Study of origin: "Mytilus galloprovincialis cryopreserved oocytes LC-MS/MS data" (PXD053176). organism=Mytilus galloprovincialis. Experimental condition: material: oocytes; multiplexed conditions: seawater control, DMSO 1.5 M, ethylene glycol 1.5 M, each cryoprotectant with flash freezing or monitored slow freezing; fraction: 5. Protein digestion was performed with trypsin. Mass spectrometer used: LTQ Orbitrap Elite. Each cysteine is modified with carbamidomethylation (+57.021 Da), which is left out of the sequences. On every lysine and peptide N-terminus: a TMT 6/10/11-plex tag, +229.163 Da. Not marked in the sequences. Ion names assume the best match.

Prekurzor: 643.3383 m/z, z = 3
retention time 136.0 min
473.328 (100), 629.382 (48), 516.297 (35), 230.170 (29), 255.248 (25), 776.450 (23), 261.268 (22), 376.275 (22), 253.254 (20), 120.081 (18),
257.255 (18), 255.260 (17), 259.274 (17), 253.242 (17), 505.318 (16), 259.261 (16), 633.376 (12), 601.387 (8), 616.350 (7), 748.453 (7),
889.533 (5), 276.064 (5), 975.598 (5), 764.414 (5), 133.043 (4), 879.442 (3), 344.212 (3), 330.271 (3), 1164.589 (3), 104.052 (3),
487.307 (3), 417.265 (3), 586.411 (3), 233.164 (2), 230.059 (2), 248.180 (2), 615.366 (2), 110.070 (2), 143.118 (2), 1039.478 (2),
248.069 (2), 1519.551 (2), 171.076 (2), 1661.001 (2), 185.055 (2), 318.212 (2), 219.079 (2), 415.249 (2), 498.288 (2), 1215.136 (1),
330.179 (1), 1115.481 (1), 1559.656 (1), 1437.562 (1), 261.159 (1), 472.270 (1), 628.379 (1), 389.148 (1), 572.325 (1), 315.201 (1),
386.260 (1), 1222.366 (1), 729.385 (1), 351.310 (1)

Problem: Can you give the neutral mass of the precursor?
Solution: The expression (m/z − 1.00728) × 3 evaluates to 1926.993 Da.

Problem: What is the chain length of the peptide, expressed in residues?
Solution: Length: 12 residues.

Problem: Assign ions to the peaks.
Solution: 376.28 y1; 505.32 y2; 633.38 y3; 764.41 y4; 879.44 y5; 1039.48 y6; 344.21 b1; 516.30 b3; 629.38 b4; 776.45 b5; 889.53 b6; 1164.59 b8; 487.31 y2-H2O; 615.37 y3-H2O; 616.35 y3-NH3; 498.29 b3-H2O; 417.27 a2; 601.39 a4; 748.45 a5; 389.15 internal-LCD; 104.05 imm(M); 120.08 imm(F); 133.04 imm(C(cam)); 230.17 tag ion

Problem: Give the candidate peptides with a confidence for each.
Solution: NTALFLCDMQEK - very high, 99%

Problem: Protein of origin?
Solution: Isochorismatase-like domain-containing protein (MGAL_10B002478, A0A8B6G0L8), residues 12 to 23 (not unique: other genes encoding it, 1).

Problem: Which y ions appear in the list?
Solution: y1, y2, y3, y4, y5 and y6.

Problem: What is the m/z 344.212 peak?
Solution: The ion b1 gives the peak at m/z 344.212; it corresponds to the first residue (N), charge 1+.

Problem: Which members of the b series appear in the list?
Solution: b1, b3, b4, b5, b6 and b8.